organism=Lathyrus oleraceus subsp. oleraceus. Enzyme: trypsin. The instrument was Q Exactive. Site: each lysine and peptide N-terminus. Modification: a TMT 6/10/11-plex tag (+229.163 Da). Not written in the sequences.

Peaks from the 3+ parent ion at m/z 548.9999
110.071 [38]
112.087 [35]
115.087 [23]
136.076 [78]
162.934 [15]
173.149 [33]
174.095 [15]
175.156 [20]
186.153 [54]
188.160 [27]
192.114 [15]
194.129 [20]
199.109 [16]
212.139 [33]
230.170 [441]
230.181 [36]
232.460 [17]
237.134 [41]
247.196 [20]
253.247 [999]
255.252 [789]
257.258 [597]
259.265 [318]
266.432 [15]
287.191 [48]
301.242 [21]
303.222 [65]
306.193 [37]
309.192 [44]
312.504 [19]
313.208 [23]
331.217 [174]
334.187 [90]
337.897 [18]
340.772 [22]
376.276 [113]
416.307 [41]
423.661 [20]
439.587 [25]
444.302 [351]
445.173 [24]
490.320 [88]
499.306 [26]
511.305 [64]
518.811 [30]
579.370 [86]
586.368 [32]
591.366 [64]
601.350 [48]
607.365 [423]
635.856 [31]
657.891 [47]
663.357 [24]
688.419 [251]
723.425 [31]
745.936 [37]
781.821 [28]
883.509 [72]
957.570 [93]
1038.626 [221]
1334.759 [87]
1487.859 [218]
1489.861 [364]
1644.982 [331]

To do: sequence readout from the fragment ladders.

For the precursor at m/z 548.9999 in charge state 3+, the neutral mass is 1643.978 Da.

For the y series, read from the C-terminus and start from water plus a proton (19.018):
y1 376.276: +357.258 = K(+229.16)
y2 490.320: +114.044 = N
y3 591.366: +101.046 = T
y4 688.419: +97.053 = P
y? 1038.626: +350.207 = a stretch of undetermined residues
The whole peptide (MH+) lies 606.36 above the last y ion, matching a stretch of undetermined residues

Here is the b series, read from the N-terminus and starting from a proton (1.007):
b1 331.217: +330.210 = T with the terminal +229.16
b2 444.302: +113.085 = L/I
b3 607.365: +163.063 = Y
b? 957.570: +350.205 = a stretch of undetermined residues

These singly charged ions give only part of the sequence: TLY(350.205 Da)PTNK. L stands for leucine or isoleucine, which have the same mass.

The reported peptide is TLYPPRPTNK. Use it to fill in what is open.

The gap of 350.205 is PPR, calculated 350.207.
Whole peptide: calculated 1643.976 Da, measured 1643.978.

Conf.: confident, 99%
Fragment ions: Imm-R-NH3 = 112.09 | Imm-Y = 136.08 | cleaved tag = 230.17 | a1 = 303.22 | b1 = 331.22 | y1 = 376.28 | a2 = 416.31 | b2 = 444.30 | y2 = 490.32 | y7-NH3++ = 511.31 | b7-H2O++ = 518.81 | a3 = 579.37 | y3 = 591.37 | y8++ = 601.35 | b3 = 607.37 | y9++ = 657.89 | internal-PPRPTN = 663.36 | y4 = 688.42 | b6 = 957.57 | y7 = 1038.63 | parent = 1644.98